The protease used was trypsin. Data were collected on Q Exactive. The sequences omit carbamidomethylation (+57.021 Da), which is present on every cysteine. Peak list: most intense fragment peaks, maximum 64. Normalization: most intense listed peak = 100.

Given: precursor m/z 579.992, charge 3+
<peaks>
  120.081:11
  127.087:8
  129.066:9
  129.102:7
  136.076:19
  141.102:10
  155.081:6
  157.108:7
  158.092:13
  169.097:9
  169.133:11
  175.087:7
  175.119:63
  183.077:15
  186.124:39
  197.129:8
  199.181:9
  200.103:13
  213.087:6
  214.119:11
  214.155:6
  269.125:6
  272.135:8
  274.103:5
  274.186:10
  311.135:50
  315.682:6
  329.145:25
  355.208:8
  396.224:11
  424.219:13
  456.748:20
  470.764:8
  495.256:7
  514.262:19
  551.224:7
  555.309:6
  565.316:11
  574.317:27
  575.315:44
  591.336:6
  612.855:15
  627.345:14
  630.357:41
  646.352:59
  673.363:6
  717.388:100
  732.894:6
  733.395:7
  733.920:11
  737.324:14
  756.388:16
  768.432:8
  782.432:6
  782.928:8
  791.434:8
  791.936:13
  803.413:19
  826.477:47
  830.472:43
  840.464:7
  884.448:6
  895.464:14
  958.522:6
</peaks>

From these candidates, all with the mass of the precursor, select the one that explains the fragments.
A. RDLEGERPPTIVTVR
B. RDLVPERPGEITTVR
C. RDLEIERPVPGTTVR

Select C (RDLEIERPVPGTTVR). Number of matched b and y ions: 9 for A, 8 for B and 15 for C.

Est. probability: 99%
Peak annotations: 157.108 is y1-H2O, 158.092 is y1-NH3, 175.119 is y1, 272.135 is b2, 274.186 is y2, 315.682 is y6²⁺, 456.748 is b7²⁺, 514.262 is b4, 574.317 is parent-NH3³⁺, 612.855 is y11²⁺, 627.345 is b5, 630.357 is y6, 673.363 is b12-H2O²⁺, 732.894 is b13²⁺, 733.395 is b13²⁺+i, 733.920 is y13²⁺, 756.388 is b6, 782.432 is b14²⁺, 782.928 is y14-NH3²⁺, 791.434 is y14²⁺, 791.936 is y14²⁺+i, 826.477 is y8, 895.464 is b7-NH3